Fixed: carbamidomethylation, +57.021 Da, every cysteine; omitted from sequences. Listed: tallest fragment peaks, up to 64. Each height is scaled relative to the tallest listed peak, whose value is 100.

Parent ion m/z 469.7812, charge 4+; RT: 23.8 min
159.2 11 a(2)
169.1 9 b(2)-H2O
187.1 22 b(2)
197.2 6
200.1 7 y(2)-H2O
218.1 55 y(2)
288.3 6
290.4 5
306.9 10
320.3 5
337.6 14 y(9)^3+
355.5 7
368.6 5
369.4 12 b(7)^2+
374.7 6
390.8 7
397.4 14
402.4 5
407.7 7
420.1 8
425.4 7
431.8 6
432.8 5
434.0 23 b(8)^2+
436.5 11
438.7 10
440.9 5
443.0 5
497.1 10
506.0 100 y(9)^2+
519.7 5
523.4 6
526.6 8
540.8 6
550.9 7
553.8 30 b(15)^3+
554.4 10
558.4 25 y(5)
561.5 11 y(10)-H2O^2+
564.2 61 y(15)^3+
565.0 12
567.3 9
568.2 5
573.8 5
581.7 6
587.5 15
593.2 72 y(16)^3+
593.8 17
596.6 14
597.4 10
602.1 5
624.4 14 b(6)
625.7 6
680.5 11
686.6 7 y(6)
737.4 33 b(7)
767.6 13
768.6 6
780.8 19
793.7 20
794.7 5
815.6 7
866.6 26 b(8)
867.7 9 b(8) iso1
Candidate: VSIRPALEPVKKPQDAK
Confidence in the match: 0.99
Other possibilities: none found
PTMs: none | Elemental formula: C84H146N24O24 | Calculated mass: 1875.0942 Da | Explained intensity: 59% | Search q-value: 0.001 | Observed mass: 1875.096 Da

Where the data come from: The sample analysed here came from Ovis aries. Recorded for this sample: strain: Ile-de-France; material: granulosa cells from preovulatory follicles; fraction: gel band 1. Proteins were digested with trypsin. Which instrument? LTQ Orbitrap Velos. Low-resolution MS/MS; allow 0.5 m/z on fragment masses.